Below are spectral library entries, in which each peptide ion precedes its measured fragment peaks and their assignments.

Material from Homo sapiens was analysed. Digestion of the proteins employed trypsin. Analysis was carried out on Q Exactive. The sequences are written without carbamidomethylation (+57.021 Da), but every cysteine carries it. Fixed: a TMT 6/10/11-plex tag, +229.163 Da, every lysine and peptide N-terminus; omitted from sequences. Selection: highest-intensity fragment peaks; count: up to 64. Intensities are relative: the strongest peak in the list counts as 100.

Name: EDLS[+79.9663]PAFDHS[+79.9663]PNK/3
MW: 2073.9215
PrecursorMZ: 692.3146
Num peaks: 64
110.07 84 imm. H
120.08 23 imm. F
136.08 7
141.10 5 int PA-CO
167.08 9
169.10 7 int PA
176.16 9
179.09 6
188.16 10
195.08 5
207.09 14
225.10 12 int DH-CO
230.17 92 whole tag
235.08 4
248.18 9
253.09 15 int DH
305.06 4 int HS[+79.9663]
313.24 6
322.11 8
331.22 6 a_1
359.21 16 b_1
363.20 42
376.27 46 y_1
377.20 11
382.15 4
397.23 24 y_5-H3PO4²⁺
412.72 5
430.25 6
433.30 7
437.22 6
469.18 6
473.29 9 y_2-NH3
474.24 59 b_2
490.32 16 y_2
520.33 6
559.33 5 a_3
586.37 4
587.32 14 b_3
587.37 100 y_3
612.32 4 y_9-H3PO4²⁺
620.99 7
627.00 10
632.34 6
633.41 4
639.36 6
646.81 5
656.34 66 b_4-H3PO4
656.39 23 y_4-H3PO4
666.38 4
674.35 11
674.40 13
684.39 14
725.40 6
753.40 17 b_5-H3PO4
761.36 6
762.46 4
793.45 9 y_5-H3PO4
796.44 9
824.43 22 b_6-H3PO4
842.44 8
943.50 9
971.51 7 b_7-H3PO4
1086.52 30 b_8-H3PO4
1104.54 10
Est. probability: 0.99